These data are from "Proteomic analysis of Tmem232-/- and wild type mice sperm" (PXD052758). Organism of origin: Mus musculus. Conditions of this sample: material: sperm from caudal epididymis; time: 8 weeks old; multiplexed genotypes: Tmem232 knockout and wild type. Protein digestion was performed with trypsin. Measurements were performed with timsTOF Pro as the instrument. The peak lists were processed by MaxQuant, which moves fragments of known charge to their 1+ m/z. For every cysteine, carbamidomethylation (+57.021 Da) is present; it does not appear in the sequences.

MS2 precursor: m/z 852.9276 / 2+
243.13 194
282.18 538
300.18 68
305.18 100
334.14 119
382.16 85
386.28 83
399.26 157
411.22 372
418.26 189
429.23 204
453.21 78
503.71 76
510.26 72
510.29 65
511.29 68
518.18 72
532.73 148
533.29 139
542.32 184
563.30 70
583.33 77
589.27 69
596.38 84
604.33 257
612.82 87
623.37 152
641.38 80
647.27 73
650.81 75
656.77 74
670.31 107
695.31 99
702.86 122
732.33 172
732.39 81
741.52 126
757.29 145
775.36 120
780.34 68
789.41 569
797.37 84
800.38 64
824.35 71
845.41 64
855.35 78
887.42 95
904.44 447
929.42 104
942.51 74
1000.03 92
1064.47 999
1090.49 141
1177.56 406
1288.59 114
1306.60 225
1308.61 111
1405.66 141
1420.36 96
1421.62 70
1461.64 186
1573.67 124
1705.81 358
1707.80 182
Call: VSLVELCDGQADLASK
Match probability: 0.99
Modifications: only the fixed ones; Monoisotopic mass: 1703.8400 Da; Precursor mass error: +0.4 ppm; Matched intensity: 53%; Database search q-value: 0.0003; Protein match: Constitutive coactivator of PPAR-gamma-like protein 2 (Fam120c, Q8C3F2); Protein positions: 865-880; Species: Mus musculus; Observed mass: 1703.841 Da; Residues the ladder does not order: V1-L3, A14-K16
What each peak is: {"243.13": "internal EL", "282.18": "b3-H2O", "305.18": "y3", "399.26": "b4", "418.26": "y4", "429.23": "internal SLVE", "510.29": "b5-H2O", "532.73": "y10++", "533.29": "y5", "589.27": "y11++", "604.33": "y6", "623.37": "b6-H2O", "641.38": "b6", "732.39": "y7", "789.41": "y8", "887.42": "y9-NH3", "904.44": "y9", "1064.47": "y10", "1177.56": "y11", "1288.59": "y12-H2O", "1306.60": "y12", "1405.66": "y13"}